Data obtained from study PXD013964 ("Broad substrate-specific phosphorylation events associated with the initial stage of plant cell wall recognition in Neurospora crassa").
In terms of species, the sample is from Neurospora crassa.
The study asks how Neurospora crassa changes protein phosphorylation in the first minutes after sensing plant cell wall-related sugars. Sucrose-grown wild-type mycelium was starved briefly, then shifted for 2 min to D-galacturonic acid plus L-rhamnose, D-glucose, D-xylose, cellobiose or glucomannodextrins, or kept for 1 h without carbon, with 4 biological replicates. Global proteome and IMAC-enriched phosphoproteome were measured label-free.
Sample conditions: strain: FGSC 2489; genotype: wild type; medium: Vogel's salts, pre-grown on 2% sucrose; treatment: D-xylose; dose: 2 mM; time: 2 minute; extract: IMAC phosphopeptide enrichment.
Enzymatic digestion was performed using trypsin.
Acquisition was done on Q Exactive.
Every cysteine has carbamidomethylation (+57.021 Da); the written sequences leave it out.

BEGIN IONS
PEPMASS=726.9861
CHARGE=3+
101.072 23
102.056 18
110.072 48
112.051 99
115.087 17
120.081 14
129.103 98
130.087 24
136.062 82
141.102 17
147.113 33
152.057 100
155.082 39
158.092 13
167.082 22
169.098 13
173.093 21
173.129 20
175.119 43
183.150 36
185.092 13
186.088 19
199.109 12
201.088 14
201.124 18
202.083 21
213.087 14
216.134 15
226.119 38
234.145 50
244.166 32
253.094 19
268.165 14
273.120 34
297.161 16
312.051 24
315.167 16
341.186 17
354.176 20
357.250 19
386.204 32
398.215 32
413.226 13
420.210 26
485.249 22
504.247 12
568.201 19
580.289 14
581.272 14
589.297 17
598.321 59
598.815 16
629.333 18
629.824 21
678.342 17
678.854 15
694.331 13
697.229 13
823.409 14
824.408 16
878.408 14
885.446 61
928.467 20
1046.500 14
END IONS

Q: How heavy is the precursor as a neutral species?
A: 2177.936 Da, the result of (m/z minus 1.00728) times 3.

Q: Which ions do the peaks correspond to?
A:
m/z 147.113: y1
m/z 234.145: y2
m/z 420.210: y4
m/z 878.408: y8
m/z 201.088: b2
m/z 568.201: b5
m/z 129.103: y1-H2O
m/z 130.087: y1-NH3
m/z 216.134: y2-H2O
m/z 1046.500: y10-H3PO4
m/z 173.093: a2
m/z 694.331: precursor-H3PO4^3
m/z 102.056: E immonium
m/z 110.072: H immonium

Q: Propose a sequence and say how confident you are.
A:
#1 AEDHDEKPIS[Phospho]VEETVGESK (probable, 95%)

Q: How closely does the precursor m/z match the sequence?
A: Against the calculated m/z of 726.9861, the error is 0.0 ppm.

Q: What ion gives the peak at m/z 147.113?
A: m/z 147.113 is due to y1, that is, the last residue (K), charge 1+.